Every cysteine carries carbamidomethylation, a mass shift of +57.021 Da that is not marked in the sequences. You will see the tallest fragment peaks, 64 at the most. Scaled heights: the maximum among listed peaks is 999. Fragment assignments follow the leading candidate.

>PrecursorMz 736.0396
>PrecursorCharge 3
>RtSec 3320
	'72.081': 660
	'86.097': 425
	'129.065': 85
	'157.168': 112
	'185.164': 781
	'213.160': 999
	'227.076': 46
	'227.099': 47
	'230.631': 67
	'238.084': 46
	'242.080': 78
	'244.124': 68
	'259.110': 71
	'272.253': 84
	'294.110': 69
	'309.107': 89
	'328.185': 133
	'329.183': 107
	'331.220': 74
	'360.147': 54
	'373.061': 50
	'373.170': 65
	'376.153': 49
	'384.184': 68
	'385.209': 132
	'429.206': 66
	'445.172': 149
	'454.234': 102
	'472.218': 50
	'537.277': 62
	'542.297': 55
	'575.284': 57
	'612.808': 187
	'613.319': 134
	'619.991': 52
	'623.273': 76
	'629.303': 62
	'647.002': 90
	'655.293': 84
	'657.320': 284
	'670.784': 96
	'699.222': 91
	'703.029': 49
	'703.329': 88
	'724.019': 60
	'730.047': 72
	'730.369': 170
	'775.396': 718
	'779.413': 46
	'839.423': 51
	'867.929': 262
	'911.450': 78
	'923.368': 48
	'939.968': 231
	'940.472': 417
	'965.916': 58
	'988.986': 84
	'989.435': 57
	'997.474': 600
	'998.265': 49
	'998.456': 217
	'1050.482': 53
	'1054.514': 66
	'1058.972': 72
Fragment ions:
  213.16 b2
  185.16 a2
  775.40 y14++
  72.08 imm(V)
  997.47 y19++
  86.10 imm(L/I)
  940.47 y18++ iso1
  657.32 b7
  867.93 y16++
  939.97 y18++
  612.81 y11++
  730.37 p-NH3+++
  328.19 b3
  385.21 b4
  454.23 b5-H2O
  988.99 y19-NH3++
  911.45 y17++
  331.22 y2
  730.05 p-H2O+++
  230.63 y3++
  373.17 LDGS internal
  575.28 y4
  839.42 y15++
  227.10 PE internal
Call: VLDGSGQPIDGGPEIVPDERR, 90%
Molecular formula: C93H152N28O34
Calculated mass: 2205.1026 Da
Explained intensity: 69%
Protein match: A-type ATP synthase subunit B (atpB, I3R1D2)
Measured neutral mass: 2205.097 Da

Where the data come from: This one is from Haloferax mediterranei ATCC 33500. Recorded for this sample: strain: R-4 (ATCC 33500); material: membrane fraction (detergent micelles); genotype: wild type; treatment: anaerobic with 50 mM nitrate (denitrifying); time: 6 days anaerobic incubation; medium: 20% salt water with 0.5% yeast extract; extract: Triton X-100 solubilised membrane proteins; method: reversed-phase peptide LC, positive ESI QTOF, Auto MS/MS. Peptides were generated by digestion with trypsin. Ions fragmented via CID.